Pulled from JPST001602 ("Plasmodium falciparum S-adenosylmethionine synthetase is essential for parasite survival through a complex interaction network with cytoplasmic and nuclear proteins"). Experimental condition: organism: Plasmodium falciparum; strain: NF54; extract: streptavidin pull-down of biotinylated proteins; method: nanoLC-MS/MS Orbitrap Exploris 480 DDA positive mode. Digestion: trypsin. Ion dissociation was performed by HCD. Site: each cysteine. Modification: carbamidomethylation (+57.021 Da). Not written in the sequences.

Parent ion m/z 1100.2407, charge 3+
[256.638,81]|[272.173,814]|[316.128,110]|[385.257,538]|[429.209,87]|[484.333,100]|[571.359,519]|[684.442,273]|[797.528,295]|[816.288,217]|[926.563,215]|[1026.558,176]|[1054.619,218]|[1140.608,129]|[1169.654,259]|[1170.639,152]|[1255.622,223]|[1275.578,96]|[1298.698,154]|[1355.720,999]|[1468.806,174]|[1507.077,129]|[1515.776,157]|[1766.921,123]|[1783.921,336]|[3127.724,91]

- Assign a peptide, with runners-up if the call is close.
  IKNEQVNSINDFISNNLGEDQEILSVIPR
Match probability: 0.99

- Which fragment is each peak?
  {"y2": 272.17, "y3": 385.26, "y4": 484.33, "y5": 571.36, "y6": 684.44, "y7": 797.53, "y8": 926.56, "y9": 1054.62, "y10": 1169.65, "y11": 1298.70, "y12": 1355.72, "y13": 1468.81, "y16": 1783.92, "b9": 1026.56, "b10": 1140.61, "b11": 1255.62, "b13": 1515.78, "y16-NH3": 1766.92, "internal-SNN": 316.13, "internal-QVNS": 429.21}